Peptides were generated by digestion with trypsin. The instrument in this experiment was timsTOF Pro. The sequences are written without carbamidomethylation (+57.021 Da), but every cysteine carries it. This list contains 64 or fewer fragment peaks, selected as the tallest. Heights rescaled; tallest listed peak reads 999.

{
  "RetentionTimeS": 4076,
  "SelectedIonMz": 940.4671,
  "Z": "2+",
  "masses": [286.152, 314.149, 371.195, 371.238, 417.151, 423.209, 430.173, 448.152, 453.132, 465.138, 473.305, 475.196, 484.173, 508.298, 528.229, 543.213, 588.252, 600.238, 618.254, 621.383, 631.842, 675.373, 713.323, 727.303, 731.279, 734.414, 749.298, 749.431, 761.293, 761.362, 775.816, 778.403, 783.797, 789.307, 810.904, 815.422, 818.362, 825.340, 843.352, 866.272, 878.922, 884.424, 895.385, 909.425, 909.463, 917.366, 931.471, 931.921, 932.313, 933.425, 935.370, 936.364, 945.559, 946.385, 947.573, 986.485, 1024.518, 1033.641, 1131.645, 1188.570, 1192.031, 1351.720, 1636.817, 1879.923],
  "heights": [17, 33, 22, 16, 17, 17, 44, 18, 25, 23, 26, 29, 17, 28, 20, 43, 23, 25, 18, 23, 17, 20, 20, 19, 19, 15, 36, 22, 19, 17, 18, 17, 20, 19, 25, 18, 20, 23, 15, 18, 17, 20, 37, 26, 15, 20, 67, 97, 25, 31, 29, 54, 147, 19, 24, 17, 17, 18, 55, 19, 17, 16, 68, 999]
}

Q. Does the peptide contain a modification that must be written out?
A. Nope.

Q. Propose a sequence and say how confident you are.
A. ELQCSMWPVGALHPVR
Certainty: 99%
Close rivals: none found

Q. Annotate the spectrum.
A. 1879.923 is prec, 945.559 is y9, 931.471 is prec-H2O²⁺, 1131.645 is y10, 749.298 is b6, 935.370 is b7, 508.298 is y4, 810.904 is y14-NH3²⁺, 600.238 is b5-H2O, 621.383 is y5, 371.195 is b3, 749.431 is y7, 675.373 is y12²⁺, 917.366 is b7-H2O, 731.279 is b6-H2O, 618.254 is b5, 631.842 is y11²⁺, 371.238 is y3

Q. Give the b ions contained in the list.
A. b3, b5, b6 and b7.

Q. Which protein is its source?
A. Transforming growth factor beta receptor type 3-like (LOC113067888, A0A6P6MIE2, Carassius auratus), residues 25 to 40; number of other genes with the same peptide: 2.